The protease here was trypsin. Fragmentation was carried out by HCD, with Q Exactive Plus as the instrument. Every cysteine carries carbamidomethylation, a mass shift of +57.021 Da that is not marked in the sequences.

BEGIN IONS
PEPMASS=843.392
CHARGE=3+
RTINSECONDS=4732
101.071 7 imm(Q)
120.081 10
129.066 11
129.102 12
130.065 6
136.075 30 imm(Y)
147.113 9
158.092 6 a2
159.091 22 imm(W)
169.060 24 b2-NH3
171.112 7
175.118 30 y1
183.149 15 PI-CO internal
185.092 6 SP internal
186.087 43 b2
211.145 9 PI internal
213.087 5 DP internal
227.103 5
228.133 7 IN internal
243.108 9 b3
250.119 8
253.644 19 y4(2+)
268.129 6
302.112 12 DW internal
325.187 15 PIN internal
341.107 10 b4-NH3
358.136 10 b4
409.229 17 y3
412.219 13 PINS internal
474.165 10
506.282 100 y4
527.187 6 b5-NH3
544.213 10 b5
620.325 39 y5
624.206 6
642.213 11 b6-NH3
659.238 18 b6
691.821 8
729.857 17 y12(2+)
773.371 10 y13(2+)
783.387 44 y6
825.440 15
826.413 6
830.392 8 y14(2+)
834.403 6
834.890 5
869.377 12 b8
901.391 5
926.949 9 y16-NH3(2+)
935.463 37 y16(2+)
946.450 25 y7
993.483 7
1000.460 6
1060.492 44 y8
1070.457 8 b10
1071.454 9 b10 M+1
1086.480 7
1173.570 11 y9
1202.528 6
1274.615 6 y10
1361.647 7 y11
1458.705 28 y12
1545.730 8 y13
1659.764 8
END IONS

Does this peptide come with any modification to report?
No, nothing to report.

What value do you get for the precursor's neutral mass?
The value is 2527.154 Da, the product of (m/z − 1.00728) and 3.

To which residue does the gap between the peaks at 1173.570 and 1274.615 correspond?
The separation is 101.045, consistent with threonine (T) at residue mass 101.048.

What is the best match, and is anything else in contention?
#1 GQGDWDPINSPSTLNYYNPPHR (99%)

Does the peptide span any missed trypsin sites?
No missed cleavages.

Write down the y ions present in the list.
y1, y3, y4, y5, y6, y7, y8, y9, y10, y11, y12, y13, y14 and y16.

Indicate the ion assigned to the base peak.
The ion y4 accounts for m/z 506.282: the last 4 residues (PPHR), charge 1+.

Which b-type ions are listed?
b2, b3, b4, b5, b6, b8 and b10.